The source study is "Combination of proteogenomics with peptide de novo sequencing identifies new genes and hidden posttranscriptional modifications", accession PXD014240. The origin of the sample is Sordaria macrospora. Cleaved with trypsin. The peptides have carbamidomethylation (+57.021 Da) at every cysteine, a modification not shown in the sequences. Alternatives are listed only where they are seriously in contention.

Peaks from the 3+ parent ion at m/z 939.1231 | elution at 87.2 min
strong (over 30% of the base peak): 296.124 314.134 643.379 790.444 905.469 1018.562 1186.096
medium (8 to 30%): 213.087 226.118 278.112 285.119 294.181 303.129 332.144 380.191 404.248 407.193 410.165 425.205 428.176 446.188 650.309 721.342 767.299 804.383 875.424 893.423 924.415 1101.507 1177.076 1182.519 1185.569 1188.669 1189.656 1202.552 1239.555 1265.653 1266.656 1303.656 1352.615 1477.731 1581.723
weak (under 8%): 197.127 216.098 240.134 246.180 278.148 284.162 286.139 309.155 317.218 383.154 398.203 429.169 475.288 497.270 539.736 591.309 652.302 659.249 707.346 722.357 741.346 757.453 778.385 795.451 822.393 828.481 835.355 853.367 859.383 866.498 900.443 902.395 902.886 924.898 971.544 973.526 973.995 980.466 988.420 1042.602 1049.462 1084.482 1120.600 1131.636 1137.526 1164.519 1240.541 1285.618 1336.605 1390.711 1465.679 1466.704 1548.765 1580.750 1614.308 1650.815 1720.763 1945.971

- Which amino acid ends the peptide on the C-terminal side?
  K (lysine).

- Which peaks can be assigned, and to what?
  [(246.180, "y2"), (317.218, "y3"), (404.248, "y4"), (475.288, "y5"), (643.379, "y7"), (790.444, "y8"), (905.469, "y9"), (1018.562, "y10"), (1131.636, "y11"), (1188.669, "y12"), (1390.711, "y14"), (1477.731, "y15"), (1548.765, "y16"), (1945.971, "y20"), (332.144, "b3"), (446.188, "b4"), (741.346, "b7"), (1177.076, "y24-NH3++"), (213.087, "b2-H2O"), (314.134, "b3-H2O"), (428.176, "b4-H2O"), (429.169, "b4-NH3"), (853.367, "b8-NH3"), (216.098, "internal-TN"), (226.118, "internal-PQ"), (240.134, "internal-PAA"), (285.119, "internal-STN-H2O"), (286.139, "internal-DGL"), (303.129, "internal-STN"), (309.155, "internal-NPP"), (398.203, "internal-PQAT"), (425.205, "internal-PPTE"), (497.270, "internal-PAASAV"), (650.309, "internal-PPTEPQ")]

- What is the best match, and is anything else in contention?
  [+42.0106]-TSTNPPTEPQATASSDGLLDFPAASAVK, probability 0.99

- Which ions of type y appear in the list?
  y2, y3, y4, y5, y7, y8, y9, y10, y11, y12, y14, y15, y16 and y20.

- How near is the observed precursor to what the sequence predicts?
  From the calculated m/z, 939.1259, an error of -3.0 ppm follows.

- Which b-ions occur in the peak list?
  b3, b4 and b7.